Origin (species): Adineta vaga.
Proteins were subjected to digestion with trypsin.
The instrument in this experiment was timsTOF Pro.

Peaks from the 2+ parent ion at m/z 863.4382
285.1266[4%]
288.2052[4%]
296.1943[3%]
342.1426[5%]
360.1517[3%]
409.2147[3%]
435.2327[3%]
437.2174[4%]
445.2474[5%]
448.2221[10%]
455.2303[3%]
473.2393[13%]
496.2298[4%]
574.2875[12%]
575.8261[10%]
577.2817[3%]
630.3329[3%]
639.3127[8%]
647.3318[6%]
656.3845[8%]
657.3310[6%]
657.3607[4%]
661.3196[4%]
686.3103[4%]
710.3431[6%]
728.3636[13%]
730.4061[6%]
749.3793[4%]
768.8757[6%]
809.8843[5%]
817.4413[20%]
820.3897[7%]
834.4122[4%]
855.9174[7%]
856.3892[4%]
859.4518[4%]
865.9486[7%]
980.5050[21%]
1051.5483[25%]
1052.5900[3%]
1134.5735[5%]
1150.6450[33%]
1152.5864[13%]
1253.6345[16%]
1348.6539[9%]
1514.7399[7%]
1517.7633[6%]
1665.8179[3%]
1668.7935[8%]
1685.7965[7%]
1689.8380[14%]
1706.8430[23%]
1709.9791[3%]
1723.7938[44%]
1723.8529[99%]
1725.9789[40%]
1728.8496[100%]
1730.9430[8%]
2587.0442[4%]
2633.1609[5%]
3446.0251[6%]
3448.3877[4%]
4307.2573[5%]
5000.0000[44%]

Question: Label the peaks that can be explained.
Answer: y9 = 1051.5483; y8 = 980.5050; y7 = 817.4413; y11 = 1253.6345; y10 = 1152.5864; b6 = 473.2393; b9-H2O = 728.3636; b7 = 574.2875; y6 = 730.4061; b8-H2O = 657.3310; y10-H2O = 1134.5735; b5-H2O = 342.1426; y2 = 288.2052; b5 = 360.1517; b6-H2O = 455.2303

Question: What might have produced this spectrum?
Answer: TGGSGLTTAYSDDVILR (near certain)